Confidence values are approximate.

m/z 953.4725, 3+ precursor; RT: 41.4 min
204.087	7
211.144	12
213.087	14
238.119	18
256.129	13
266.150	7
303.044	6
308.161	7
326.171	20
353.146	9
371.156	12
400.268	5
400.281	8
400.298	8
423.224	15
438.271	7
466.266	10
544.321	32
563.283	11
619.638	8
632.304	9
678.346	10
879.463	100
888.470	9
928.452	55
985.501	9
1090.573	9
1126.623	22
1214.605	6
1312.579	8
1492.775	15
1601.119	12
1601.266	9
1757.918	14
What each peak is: [(544.321, "y5"), (1126.623, "y10"), (928.452, "y17^2"), (213.087, "b2"), (326.171, "b3"), (423.224, "b4"), (678.346, "b7"), (1492.775, "y14-H3PO4"), (1757.918, "y17-H3PO4"), (879.463, "y17-H3PO4^2"), (1090.573, "y21-H3PO4^2"), (308.161, "b3-H2O"), (563.283, "b6-H2O"), (985.501, "b10-H2O"), (211.144, "int(PL)"), (238.119, "int(PSA-H2O)"), (256.129, "int(PSA)"), (266.150, "int(PPA)"), (466.266, "int(PLPSA)")]
Proposed peptide: DPLPSAPLPDPPAPAES(+79.97)PKELDLGAQR - fairly high
Mods: phosphorylation on S17
Chemical formula: C123H197N32O44P
Precursor mass error: +2.0 ppm
Protein: Centromere protein V-like protein 3 (CENPVL3, A0A0U1RRI6)
Residues: 74-100
Taxon: Homo sapiens
Stretches of unproven order: D1-P2, S5-P7, L8-D10, P11-S17, P18-D22, L23-R27

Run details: The biological source of the sample is Homo sapiens. Sample details: strain: U2OS; material: cells; genotype: stable HA-RelA expression; treatment: etoposide; dose: 50 µM; time: 120 min; medium: DMEM with 10% FBS; extract: anti-HA RelA immunoprecipitation, TiO2 phosphopeptide enrichment. Peptides were generated by digestion with trypsin. Tandem mass spectra were obtained on Q Exactive HF by means of HCD fragmentation.